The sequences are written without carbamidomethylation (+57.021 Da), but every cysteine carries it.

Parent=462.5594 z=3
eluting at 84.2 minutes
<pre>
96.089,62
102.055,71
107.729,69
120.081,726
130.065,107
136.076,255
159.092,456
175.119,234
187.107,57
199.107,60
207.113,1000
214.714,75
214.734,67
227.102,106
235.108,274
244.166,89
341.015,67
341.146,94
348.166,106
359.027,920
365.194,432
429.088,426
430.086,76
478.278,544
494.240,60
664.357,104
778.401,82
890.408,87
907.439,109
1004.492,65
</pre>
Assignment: SFFPENWLW[Trp->Kynurenin]R
Match probability: 0.90
Modified residues: oxidation to kynurenine on W9
Molecular formula: C68H88N16O16
Calculated mass: 1384.6564 Da
Mass error: -0.0 ppm
Matched intensity: 67%
Bond coverage: 8 of 9
Order not shown by the fragments: S1-F2
Ions assigned: [(175.119, "y1 +R"), (365.194, "y2 +W[Trp->Kynurenin]"), (478.278, "y3 +L"), (664.357, "y4 +W"), (778.401, "y5 +N"), (907.439, "y6 +E"), (1004.492, "y7 +P"), (235.108, "b2 +SF"), (348.166, "y2-NH3"), (890.408, "y6-NH3"), (494.240, "y7-NH3^2"), (207.113, "a2"), (199.107, "internal PE-CO"), (227.102, "internal PE"), (341.146, "internal PEN"), (102.055, "imm(E)"), (120.081, "imm(F)"), (159.092, "imm(W)")]

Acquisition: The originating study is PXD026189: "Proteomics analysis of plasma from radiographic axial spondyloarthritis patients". The sample was sourced from Homo sapiens. Sample conditions: material: depleted plasma; time: baseline; treatment: none (pre-treatment); clinical group: axial spondyloarthritis, responder. Proteins were digested with trypsin. The spectra were recorded on Q Exactive HF.